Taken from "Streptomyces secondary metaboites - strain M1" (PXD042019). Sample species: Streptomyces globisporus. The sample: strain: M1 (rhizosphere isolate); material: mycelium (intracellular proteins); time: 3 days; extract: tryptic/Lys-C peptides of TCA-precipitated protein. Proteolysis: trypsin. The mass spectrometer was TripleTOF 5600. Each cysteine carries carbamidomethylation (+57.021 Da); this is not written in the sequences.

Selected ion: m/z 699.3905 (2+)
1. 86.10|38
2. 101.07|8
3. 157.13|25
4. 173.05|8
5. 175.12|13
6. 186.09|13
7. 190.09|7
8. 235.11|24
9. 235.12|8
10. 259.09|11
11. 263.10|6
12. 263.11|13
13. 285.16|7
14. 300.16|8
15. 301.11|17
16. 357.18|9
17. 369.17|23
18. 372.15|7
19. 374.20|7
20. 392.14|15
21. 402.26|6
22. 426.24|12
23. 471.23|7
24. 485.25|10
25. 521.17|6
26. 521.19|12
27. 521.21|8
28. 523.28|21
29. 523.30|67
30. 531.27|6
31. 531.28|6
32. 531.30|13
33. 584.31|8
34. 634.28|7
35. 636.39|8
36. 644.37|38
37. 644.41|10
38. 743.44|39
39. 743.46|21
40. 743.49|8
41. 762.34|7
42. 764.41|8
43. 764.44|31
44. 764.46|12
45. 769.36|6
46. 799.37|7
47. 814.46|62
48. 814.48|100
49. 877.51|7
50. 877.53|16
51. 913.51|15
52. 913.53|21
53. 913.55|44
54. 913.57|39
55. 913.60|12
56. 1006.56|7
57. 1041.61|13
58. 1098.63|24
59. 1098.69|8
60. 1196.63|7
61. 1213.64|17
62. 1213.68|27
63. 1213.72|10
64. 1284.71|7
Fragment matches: 175.12 is y1, 531.28 is y4, 644.37 is y5, 743.44 is y6, 814.48 is y7, 913.55 is y8, 1041.61 is y9, 1098.63 is y10, 1213.64 is y11, 1284.71 is y12, 357.18 is b4, 584.31 is b6, 1196.63 is y11-17, 157.13 is a2, 86.10 is Imm-L/I, 101.07 is Imm-Q
Leading candidate: LADGQVAVIENLR (99%)
PTMs: none | Elemental formula: C60H104N18O20 | Theoretical neutral mass: 1396.7674 Da | Error: -0.7 ppm | Neutral mass: 1396.766 Da